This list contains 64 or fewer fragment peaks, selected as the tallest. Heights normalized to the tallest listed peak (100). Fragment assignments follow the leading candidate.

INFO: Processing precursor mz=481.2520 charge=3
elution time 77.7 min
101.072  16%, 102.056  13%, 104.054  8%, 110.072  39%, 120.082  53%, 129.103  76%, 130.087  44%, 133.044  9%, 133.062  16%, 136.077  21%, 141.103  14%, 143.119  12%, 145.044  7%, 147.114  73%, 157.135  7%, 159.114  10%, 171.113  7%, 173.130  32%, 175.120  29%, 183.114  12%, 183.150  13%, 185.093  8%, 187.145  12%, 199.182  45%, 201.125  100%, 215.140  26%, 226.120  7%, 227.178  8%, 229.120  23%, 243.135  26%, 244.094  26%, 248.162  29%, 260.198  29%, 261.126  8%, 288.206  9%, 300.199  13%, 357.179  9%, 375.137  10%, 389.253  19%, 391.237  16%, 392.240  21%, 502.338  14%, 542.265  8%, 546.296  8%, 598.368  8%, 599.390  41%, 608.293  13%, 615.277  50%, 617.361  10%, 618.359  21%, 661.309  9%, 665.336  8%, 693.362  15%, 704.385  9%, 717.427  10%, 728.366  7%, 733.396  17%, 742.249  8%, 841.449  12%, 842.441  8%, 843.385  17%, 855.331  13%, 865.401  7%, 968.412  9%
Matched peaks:
ion	m/z
y1	147.114
y2	248.162
y6	704.385
y7	841.449
y10++	608.293
b2	227.178
b8	968.412
y1-H2O	129.103
y1-NH3	130.087
y9-NH3++	542.265
a2	199.182
internal LDQ	357.179
internal DQM	375.137
Imm-Q	101.072
Imm-M	104.054
Imm-H	110.072
Matches:
1) LLDQMHDDLLTK [99%]
Modifications: none | Mass error: +4.1 ppm | Explained intensity: 32% | Bonds covered: 6 of 11 | Protein's organism: Candida albicans

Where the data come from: The sample was prepared from Candida albicans. Sample details: material: isolated mitochondria; extract: FASP trypsin digest. enzyme=trypsin. Spectra were recorded on LTQ Orbitrap Elite using HCD fragmentation.